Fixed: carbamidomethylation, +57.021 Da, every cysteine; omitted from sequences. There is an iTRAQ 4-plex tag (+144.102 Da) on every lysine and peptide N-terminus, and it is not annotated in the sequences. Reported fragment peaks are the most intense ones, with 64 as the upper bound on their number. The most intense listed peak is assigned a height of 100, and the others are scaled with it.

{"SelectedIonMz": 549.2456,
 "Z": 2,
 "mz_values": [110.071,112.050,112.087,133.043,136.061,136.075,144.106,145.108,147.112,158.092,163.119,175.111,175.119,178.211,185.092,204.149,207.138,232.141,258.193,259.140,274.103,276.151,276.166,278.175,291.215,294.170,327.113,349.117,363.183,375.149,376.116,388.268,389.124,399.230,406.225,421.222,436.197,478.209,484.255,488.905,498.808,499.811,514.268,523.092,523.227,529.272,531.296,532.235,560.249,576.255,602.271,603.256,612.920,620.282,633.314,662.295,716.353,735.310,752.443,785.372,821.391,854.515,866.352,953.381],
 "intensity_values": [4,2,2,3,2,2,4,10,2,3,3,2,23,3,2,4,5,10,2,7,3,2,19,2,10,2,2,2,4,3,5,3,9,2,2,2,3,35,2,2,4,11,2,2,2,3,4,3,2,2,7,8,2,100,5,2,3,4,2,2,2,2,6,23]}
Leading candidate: SMDPSCTR, 0.99
Molecular formula: C39[13C]3H72N13[15N]O16S2 | Mass error: +0.3 ppm | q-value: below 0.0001 | Precursor neutral mass: 1096.477 Da | Order taken from the database: none
Identified fragments:
R-NH3 immonium	112.087
C(cam) immonium	133.043
tag ion	145.108
y(1)-NH3	158.092
y(1)	175.119
PS internal	185.092
a(1)	204.149
b(1)	232.141
y(2)-NH3	259.140
y(2)	276.166
SCT internal	349.117
b(2)	363.183
y(3)	436.197
b(3)	478.209
y(4)	523.227
y(5)-H2O	602.271
y(5)-NH3	603.256
y(5)	620.282
b(5)	662.295
y(6)	735.310
y(7)	866.352

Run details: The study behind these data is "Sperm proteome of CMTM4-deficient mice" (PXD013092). Organism: Mus musculus. The peptides come from proteins digested with trypsin. The mass spectrometer was Q Exactive.